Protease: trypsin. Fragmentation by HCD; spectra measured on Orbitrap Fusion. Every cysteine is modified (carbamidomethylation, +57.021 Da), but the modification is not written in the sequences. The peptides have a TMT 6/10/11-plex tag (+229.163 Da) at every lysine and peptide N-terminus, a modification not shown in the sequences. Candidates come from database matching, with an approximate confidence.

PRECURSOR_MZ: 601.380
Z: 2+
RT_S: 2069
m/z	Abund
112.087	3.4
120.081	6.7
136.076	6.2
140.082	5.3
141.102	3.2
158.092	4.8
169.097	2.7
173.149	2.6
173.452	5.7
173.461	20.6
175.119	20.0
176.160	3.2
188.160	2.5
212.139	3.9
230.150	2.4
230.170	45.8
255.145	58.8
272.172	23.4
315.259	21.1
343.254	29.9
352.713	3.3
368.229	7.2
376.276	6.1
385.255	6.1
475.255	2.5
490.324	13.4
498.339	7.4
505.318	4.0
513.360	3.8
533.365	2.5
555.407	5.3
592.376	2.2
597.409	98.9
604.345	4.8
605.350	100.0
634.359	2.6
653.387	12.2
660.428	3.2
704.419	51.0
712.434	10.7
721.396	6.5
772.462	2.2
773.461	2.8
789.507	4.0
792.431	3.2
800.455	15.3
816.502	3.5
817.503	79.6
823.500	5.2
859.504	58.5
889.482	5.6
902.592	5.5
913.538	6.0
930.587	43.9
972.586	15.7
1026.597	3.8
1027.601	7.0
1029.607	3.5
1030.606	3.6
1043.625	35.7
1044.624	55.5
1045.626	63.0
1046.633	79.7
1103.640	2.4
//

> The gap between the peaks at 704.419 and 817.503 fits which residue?
Observed 113.084, residue mass 113.084, matched to leucine or isoleucine (L/I).

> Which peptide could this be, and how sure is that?
IFDVLLPR (confidence 0.99)

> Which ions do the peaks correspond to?
y1 (175.119) | y2 (272.172) | y3 (385.255) | y4 (498.339) | y5 (597.409) | y6 (712.434) | y7 (859.504) | b1 (343.254) | b2 (490.324) | b3 (605.350) | b4 (704.419) | b5 (817.503) | b6 (930.587) | y1-NH3 (158.092) | y2-NH3 (255.145) | y3-NH3 (368.229) | a1 (315.259) | a5 (789.507) | a6 (902.592) | prec-H2O(2+) (592.376) | internal FDVL (475.255) | Imm-R-NH3 (112.087) | Imm-F (120.081) | whole tag (230.170)

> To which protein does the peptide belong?
Spermatogenesis-associated protein 3 (SPATA3, Q8NHX4), residues 133 to 140.

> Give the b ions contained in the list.
b1, b2, b3, b4, b5 and b6.

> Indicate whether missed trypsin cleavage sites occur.
None were missed.

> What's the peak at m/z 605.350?
m/z 605.350 = b3; the first 3 residues (IFD), charge 1+.